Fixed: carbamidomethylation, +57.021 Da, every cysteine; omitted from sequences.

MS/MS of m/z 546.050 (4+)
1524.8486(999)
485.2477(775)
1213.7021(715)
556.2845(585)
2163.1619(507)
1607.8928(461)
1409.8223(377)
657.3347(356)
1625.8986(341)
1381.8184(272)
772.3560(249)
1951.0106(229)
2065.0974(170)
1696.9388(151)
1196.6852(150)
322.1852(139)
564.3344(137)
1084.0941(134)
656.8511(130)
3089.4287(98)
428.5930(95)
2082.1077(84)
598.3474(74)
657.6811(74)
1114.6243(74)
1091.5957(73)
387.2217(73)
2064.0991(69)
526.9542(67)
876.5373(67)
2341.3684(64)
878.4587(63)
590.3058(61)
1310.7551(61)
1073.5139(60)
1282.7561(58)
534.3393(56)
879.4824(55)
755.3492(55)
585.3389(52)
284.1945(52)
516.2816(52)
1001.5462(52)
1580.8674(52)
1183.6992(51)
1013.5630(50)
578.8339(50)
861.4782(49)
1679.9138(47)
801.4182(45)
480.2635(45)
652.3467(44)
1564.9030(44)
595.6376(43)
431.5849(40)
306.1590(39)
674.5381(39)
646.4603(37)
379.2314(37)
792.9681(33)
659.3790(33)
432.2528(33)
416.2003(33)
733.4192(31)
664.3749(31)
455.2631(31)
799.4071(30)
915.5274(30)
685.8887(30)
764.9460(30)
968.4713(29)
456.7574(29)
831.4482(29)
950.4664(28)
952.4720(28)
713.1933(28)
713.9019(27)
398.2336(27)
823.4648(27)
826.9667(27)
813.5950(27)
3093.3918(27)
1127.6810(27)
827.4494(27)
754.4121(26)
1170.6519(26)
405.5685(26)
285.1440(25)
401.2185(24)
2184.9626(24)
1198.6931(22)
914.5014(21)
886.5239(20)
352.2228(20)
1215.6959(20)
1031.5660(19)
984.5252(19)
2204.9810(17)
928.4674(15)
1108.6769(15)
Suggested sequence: VLAIHK[+86.0368]QHLSPVDTAYFR [90%]
PTMs: hydroxyisobutyrylation on K6
Explained intensity: 65%
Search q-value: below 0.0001
Source protein: Alanine--glyoxylate aminotransferase 2, mitochondrial (Agxt2, Q3UEG6)
Neutral mass: 2180.171 Da
Identified fragments:
284.1945,b3
322.1852,y2
485.2477,y3
534.3393,b5
556.2845,y4
595.6376,y14³⁺
598.3474,b10-H2O²⁺
657.3347,y5
754.4121,b13-NH3²⁺
772.3560,y6
876.5373,b7
950.4664,y8-H2O
968.4713,y8
1108.6769,b9-H2O
1196.6852,b10-NH3
1213.7021,b10
1282.7561,a11
1310.7551,b11
1381.8184,a12
1409.8223,b12
1524.8486,b13
1607.8928,b14-H2O
1625.8986,b14
1679.9138,b15-NH3
1696.9388,b15
1951.0106,y16-H2O
2064.0991,y17-H2O
2065.0974,y17-NH3
2082.1077,y17

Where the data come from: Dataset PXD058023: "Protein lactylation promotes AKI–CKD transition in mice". The sample was taken from Mus musculus. Sample conditions: material: kidney. Enzymatic digestion was performed using trypsin. Acquisition instrument: timsTOF Pro. Note that fragments of known charge are reported as if singly charged.